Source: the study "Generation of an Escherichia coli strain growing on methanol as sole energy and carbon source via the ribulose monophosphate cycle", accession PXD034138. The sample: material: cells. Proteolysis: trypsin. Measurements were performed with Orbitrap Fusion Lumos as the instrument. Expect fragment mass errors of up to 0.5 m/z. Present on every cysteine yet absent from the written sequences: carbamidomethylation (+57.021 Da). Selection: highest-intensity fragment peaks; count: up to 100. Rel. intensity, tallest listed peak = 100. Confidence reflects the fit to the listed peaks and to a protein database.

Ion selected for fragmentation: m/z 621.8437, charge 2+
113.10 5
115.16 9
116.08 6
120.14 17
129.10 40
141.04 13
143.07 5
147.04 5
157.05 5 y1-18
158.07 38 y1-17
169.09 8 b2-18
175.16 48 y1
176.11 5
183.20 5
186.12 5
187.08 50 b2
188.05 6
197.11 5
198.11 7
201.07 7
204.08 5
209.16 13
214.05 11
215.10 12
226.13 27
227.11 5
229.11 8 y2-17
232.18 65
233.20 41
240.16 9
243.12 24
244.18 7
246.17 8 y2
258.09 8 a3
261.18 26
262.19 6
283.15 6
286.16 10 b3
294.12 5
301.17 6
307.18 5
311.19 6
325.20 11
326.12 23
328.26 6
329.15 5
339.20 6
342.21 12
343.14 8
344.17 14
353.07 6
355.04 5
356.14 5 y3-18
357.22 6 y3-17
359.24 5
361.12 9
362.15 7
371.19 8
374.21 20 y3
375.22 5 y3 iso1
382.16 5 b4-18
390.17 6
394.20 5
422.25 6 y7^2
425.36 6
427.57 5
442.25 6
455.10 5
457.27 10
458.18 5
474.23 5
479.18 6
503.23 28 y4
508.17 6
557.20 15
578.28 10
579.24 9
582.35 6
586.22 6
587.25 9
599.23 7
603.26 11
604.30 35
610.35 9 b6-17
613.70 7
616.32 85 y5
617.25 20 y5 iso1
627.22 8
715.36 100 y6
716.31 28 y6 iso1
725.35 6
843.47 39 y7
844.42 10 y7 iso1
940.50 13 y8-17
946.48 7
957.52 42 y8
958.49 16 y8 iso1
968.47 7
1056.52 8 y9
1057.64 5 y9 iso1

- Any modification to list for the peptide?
  No modifications to list.

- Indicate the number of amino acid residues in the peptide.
  11 amino acid residues.

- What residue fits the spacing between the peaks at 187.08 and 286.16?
  The residue matching the gap of 99.08 is valine (V), residue mass 99.07.

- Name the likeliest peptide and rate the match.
  1) GEVNKVIEQAR	99%

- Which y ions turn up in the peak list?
  y1, y2, y3, y4, y5, y6, y7, y8 and y9.

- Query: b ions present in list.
  b2 and b3.

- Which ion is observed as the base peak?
  m/z 715.36 is due to y6, that is, the last 6 residues (VIEQAR), charge 1+.

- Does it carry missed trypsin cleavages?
  1 missed: after K5.